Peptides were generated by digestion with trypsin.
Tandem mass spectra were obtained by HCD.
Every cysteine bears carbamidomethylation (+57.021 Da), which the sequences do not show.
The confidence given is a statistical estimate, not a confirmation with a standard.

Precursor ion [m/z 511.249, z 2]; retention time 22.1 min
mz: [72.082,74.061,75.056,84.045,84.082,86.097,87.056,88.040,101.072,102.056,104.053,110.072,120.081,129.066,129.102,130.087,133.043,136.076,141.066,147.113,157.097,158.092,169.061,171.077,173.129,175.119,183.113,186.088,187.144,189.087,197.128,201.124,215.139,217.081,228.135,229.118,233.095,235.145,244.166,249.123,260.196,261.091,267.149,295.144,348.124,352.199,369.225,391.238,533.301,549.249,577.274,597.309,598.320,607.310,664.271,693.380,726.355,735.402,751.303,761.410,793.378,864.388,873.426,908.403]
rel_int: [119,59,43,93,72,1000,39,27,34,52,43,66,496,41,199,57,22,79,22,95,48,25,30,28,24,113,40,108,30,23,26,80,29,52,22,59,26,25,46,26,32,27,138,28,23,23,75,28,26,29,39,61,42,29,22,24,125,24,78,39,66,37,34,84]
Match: IDGESEMIK
How sure: 98%
Competing matches: -
Mods: none
Calculated monoisotopic mass: 1020.4798 Da
Intensity explained: 44%
Order not fixed by the main ion series: G3-E4, S5-E6
Identified fragments: 84.045: immonium E-H2O, 84.082: immonium K-NH3, 86.097: immonium L/I, 88.040: immonium D, 102.056: immonium E, 104.053: immonium M, 129.102: y1-H2O, 130.087: y1-NH3, 147.113: y1, 201.124: a2, 229.118: b2, 260.196: y2, 348.124: internal SEM, 391.238: y3, 607.310: y5, 793.378: y7, 908.403: y8